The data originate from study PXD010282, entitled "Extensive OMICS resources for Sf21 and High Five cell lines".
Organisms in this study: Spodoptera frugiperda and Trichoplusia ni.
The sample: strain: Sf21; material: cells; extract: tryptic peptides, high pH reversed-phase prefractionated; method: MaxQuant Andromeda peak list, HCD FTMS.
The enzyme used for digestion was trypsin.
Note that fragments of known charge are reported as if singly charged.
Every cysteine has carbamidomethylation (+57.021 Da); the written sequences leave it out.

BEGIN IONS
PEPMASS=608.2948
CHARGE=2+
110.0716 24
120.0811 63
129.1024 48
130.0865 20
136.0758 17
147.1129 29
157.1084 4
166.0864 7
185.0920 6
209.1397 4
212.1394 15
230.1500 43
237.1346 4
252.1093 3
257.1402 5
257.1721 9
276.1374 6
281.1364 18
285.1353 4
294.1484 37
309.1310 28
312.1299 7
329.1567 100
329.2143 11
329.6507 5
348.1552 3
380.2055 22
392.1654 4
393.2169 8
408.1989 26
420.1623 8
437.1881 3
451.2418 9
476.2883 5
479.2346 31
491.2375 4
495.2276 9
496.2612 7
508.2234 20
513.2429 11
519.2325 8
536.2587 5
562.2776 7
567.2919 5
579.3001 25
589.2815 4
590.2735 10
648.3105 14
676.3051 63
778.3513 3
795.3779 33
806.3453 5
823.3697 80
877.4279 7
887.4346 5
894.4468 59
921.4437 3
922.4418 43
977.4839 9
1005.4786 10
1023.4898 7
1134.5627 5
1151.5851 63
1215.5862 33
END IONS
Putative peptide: RGDPSYFVM(ox)K
Estimated probability: 99%
Runners-up: n/a
Modified residues: oxidation on M9
Molecular formula: C54H82N14O16S
Monoisotopic mass: 1214.5754 Da
Precursor error: -0.3 ppm
Explained intensity: 66%
Bond coverage: 6 of 9
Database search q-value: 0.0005
Protein: SUMO-activating enzyme subunit 1 (LOC118265833, A0A2H1WYD2)
Organism: Spodoptera frugiperda
Fragment annotation: y1 +K = 147.11 | y2 +M(ox) = 294.15 | y3 +V = 393.22 | y7 = 887.43 | b3 +RGD = 329.16 | b5 +PS = 513.24 | b6 +Y = 676.31 | b7 +F = 823.37 | b8 +V = 922.44 | y1-H2O = 129.10 | y1-NH3 = 130.09 | y2-CH4SO = 230.15 | y2-H2O = 276.14 | y4-CH4SO = 476.29 | b3-NH3 = 312.13 | b4-H2O = 408.20 | b5-H2O = 495.23 | b6-H2O++ = 329.65 | b7-NH3 = 806.35 | b9-CH4SO = 1005.48 | a6 = 648.31 | a7 = 795.38 | a8 = 894.45 | precursor = 1215.59 | int PS = 185.09 | int PSY = 348.16 | imm. F = 120.08 | imm. Y = 136.08